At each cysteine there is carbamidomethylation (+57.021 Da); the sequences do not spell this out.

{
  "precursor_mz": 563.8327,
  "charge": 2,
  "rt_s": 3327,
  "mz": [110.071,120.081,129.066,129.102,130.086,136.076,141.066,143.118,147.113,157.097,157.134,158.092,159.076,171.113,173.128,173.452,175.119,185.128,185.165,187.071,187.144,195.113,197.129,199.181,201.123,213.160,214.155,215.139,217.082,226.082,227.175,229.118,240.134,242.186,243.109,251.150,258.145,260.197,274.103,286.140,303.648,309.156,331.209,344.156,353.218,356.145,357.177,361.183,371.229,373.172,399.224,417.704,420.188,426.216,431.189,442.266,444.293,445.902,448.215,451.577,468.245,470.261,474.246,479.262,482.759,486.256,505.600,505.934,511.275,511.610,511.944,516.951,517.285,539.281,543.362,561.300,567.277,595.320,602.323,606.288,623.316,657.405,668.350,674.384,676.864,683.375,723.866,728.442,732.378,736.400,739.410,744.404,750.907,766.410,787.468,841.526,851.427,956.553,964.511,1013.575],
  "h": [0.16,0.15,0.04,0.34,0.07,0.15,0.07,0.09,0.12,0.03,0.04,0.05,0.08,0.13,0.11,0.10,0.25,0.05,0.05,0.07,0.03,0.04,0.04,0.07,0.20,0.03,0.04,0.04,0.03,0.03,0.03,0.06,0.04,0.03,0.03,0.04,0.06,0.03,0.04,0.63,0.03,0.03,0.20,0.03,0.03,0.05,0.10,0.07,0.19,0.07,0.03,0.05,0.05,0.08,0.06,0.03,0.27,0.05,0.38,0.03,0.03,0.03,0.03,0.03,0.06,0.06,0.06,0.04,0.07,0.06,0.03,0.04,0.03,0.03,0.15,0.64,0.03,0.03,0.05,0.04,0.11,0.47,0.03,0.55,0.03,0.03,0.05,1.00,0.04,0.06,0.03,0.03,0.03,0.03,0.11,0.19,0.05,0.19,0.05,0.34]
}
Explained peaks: 728.442 (y7) | 286.140 (b3) | 657.405 (y6) | 1013.575 (y10) | 444.293 (y4) | 175.119 (y1) | 331.209 (y3) | 956.553 (y9) | 371.229 (a4) | 841.526 (y8) | 543.362 (y5) | 171.113 (b2) | 357.177 (int(GDIA)) | 143.118 (a2) | 258.145 (a3) | 158.092 (y1-NH3) | 567.277 (b6-NH3) | 399.224 (b4) | 470.261 (b5) | 442.266 (a5) | 683.375 (b7)
Assignment: LGDIANVIGVR - 99%
Mods: none
Formula: C49H87N15O15
Error: +0.2 ppm
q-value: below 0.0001
Precursor neutral mass: 1125.651 Da
Another precursor seems to contribute: KEDIHIDLKENQLIISGER (4+, m/z 563.31): 361.183 (y3) | 373.172 (b3) | 448.215 (y4) | 486.256 (b4) | 561.300 (y5) | 623.316 (b5) | 674.384 (y6) | 736.400 (b6) | 787.468 (y7) | 851.427 (b7) | 964.511 (b8)

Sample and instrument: Organisms in this study: Sulfurospirillum multivorans and Sulfurospirillum cavolei NBRC 109482. Sample conditions: material: cells; extract: crude extract, short SDS gel cleanup. Digestion of the proteins employed trypsin. Acquisition: HCD on Orbitrap Fusion.